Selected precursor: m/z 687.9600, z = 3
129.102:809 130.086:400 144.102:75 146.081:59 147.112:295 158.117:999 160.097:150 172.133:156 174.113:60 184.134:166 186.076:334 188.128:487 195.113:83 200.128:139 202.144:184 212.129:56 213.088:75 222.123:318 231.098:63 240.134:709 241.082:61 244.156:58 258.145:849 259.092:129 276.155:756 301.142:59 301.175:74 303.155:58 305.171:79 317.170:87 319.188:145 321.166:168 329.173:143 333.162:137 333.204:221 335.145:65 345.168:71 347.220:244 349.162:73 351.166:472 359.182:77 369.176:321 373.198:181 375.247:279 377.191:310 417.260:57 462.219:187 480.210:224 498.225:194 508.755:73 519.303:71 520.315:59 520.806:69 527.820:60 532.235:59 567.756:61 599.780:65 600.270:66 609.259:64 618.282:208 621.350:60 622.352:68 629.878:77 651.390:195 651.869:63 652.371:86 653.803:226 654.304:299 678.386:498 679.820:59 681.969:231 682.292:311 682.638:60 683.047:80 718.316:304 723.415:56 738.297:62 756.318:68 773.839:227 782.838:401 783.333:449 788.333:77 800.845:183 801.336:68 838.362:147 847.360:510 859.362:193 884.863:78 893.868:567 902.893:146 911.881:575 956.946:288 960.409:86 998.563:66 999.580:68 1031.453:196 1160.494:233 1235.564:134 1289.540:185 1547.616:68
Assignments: 129.10 (y1-H2O), 130.09 (y1-NH3), 147.11 (y1), 222.12 (b2-H2O), 231.10 (int EE-CO), 240.13 (b2), 241.08 (int EE-H2O), 258.15 (y2-H2O), 259.09 (int EE), 276.16 (y2), 351.17 (b3-H2O), 369.18 (b3), 462.22 (y4), 480.21 (b4-H2O), 498.23 (b4), 532.24 (y9(2+)), 567.76 (y10(2+)), 609.26 (b5-H2O), 618.28 (y11(2+)), 653.80 (y12(2+)), 654.30 (y12(2+) isotope), 681.97 (precursor-H2O(3+)), 682.29 (precursor-NH3(3+)), 718.32 (y13(2+)), 738.30 (b6-H2O), 773.84 (y14-H2O(2+)), 782.84 (y14(2+)), 783.33 (y14(2+) isotope), 800.85 (b14(2+)), 838.36 (y15-H2O(2+)), 847.36 (y15(2+)), 884.86 (b16-H2O(2+)), 893.87 (b16(2+)), 911.88 (y16(2+)), 1235.56 (y11), 1289.54 (y12-NH3)
Leading candidate: [Gln->pyro-Glu]-QKEEEEATASERNDADEK (confidence 99%)
Elemental formula: C81H128N24O39 | Precursor mass error: -9.1 ppm | Backbone bonds with an ion: 11 of 17 | Source protein: G patch domain-containing protein 4 (GPATCH4, Q5T3I0) | Position in protein: 211-228 | Taxon: Homo sapiens | Observed mass: 2060.858 Da | Residues whose order the peaks leave open: Q1-K2, S10-D14, A15-D16

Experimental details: The sample comes from Homo sapiens. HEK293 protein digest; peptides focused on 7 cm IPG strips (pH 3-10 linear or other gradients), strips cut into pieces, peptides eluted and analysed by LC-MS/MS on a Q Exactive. The proteins were cleaved with trypsin. These are HCD spectra.